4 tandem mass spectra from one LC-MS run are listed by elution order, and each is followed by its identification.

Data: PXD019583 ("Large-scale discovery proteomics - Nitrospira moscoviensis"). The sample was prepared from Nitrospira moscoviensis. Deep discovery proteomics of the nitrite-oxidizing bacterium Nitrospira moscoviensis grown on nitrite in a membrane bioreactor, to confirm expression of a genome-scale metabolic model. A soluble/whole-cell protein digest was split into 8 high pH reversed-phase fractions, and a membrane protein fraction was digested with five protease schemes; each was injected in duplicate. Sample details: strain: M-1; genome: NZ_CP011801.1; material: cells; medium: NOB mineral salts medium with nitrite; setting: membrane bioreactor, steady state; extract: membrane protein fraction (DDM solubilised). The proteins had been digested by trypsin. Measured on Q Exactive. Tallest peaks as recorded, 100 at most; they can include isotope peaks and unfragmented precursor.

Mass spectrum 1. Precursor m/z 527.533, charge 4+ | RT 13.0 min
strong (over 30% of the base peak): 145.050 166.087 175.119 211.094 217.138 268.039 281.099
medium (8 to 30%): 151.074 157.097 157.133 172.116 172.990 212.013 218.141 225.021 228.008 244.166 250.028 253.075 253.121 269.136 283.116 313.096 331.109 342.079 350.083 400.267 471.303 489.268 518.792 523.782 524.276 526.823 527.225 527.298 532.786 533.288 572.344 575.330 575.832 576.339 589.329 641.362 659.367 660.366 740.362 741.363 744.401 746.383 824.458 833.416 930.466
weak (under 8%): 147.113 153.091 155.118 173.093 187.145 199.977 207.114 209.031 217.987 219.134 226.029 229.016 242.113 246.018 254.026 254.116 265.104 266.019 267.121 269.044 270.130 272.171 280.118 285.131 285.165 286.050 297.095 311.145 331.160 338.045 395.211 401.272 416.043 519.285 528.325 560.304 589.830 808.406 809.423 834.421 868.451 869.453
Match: RGPPRGEGGLSLPSSGSDKPR
Match confidence: strong
Annotation:
175.119,y_1
272.171,y_2
395.211,b_8-H2O^2
400.267,y_3
401.272,y_3 iso1
489.268,b_10^2
523.782,b_11-H2O^2
524.276,b_11-NH3^2
532.786,b_11^2
533.288,b_11^2 iso1
589.329,b_12^2
589.830,b_12^2 iso1
744.401,b_16-H2O^2
746.383,y_7
833.416,y_8
834.421,y_8 iso1
930.466,y_9

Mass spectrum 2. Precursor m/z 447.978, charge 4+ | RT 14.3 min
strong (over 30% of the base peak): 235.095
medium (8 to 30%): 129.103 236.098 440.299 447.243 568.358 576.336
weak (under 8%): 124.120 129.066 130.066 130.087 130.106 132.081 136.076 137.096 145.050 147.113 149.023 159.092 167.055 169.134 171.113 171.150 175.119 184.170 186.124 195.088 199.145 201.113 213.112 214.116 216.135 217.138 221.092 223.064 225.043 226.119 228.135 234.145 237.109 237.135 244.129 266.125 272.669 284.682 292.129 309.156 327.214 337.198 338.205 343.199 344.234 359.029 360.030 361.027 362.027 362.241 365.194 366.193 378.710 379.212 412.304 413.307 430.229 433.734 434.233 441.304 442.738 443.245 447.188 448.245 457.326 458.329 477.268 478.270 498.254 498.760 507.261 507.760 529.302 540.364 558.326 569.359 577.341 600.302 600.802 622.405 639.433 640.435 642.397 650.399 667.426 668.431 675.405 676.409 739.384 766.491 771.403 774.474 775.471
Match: AGHVPQWEQPDRVNR
Match confidence: strong
Annotation:
129.066,b_2
159.092,immonium W
175.119,y_1
266.125,b_3
272.669,y_4^2
337.198,a_4
365.194,b_4
378.710,y_6^2
379.212,y_6^2 iso1
433.734,y_7-H2O^2
442.738,y_7^2
498.254,y_8-H2O^2
498.760,y_8-H2O^2 iso1
507.261,y_8^2
507.760,y_8^2 iso1
600.302,y_9^2
600.802,y_9^2 iso1
739.384,y_6-NH3

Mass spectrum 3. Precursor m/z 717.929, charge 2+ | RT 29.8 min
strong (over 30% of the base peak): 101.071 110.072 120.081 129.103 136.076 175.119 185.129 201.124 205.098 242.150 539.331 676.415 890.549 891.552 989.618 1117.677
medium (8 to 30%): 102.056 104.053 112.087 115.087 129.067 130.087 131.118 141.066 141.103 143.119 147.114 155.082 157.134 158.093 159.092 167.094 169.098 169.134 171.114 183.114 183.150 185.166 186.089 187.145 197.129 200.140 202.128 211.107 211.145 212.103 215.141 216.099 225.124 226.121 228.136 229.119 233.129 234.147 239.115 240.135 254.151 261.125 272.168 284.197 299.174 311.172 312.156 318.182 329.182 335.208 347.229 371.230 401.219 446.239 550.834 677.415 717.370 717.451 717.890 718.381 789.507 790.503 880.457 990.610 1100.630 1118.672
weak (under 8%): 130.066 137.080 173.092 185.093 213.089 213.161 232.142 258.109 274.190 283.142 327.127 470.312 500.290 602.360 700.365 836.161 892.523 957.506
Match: FGIQVTLPYLKR
Match confidence: very strong
Annotation:
101.071,immonium Q
112.087,immonium R-NH3
120.081,immonium F
136.076,immonium Y
137.080,immonium Y iso1
158.093,y_1-NH3
175.119,y_1
205.098,b_2
299.174,int(GIQ)
311.172,int(QVT-H2O)
318.182,b_3
329.182,int(QVT)
446.239,b_4
550.834,y_9-NH3^2
676.415,y_5
677.415,y_5 iso1
789.507,y_6
890.549,y_7
891.552,y_7 iso1
989.618,y_8
1117.677,y_9
1118.672,y_9 iso1

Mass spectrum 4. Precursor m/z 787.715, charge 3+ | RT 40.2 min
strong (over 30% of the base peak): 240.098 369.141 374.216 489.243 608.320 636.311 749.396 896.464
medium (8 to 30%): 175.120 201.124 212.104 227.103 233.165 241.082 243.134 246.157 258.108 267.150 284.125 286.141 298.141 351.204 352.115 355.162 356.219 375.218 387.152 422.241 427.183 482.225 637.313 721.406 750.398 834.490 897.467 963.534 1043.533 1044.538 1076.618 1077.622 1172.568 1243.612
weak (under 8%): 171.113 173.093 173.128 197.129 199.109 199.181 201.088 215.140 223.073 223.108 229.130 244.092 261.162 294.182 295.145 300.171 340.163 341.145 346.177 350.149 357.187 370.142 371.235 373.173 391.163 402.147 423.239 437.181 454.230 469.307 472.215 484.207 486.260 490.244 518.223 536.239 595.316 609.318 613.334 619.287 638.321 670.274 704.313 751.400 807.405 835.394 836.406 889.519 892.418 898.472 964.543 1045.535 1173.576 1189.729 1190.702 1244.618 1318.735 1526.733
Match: LGDISYWGPEAEFFIFDQAR
Match confidence: very strong
Annotation:
171.113,b_2
173.093,int(EA-CO)
173.128,int(IS-CO)
175.120,y_1
199.109,int(PE-CO)
201.088,int(EA)
201.124,int(IS)
227.103,int(PE)
229.130,y_2-NH3
233.165,int(FI-CO)
244.092,int(DQ)
246.157,y_2
261.162,int(FI)
267.150,int(FF-CO)
284.125,int(GPE)
286.141,b_3
295.145,int(FF)
298.141,int(PEA)
350.149,int(YW)
355.162,int(GPEA)
357.187,y_3-NH3
373.173,int(GDIS)
374.216,y_3
375.218,y_3 iso1
391.163,int(FDQ)
427.183,int(PEAE)
437.181,int(SYW)
472.215,y_4-NH3
486.260,b_5
489.243,y_4
490.244,y_4 iso1
619.287,y_5-NH3
636.311,y_5
637.313,y_5 iso1
638.321,y_5 iso2
749.396,y_6
750.398,y_6 iso1
751.400,y_6 iso2
807.405,a_7
835.394,b_7
892.418,b_8
896.464,y_7
897.467,y_7 iso1
898.472,y_7 iso2
1043.533,y_8
1044.538,y_8 iso1
1045.535,y_8 iso2
1172.568,y_9
1173.576,y_9 iso1
1243.612,y_10
1244.618,y_10 iso1
1526.733,y_13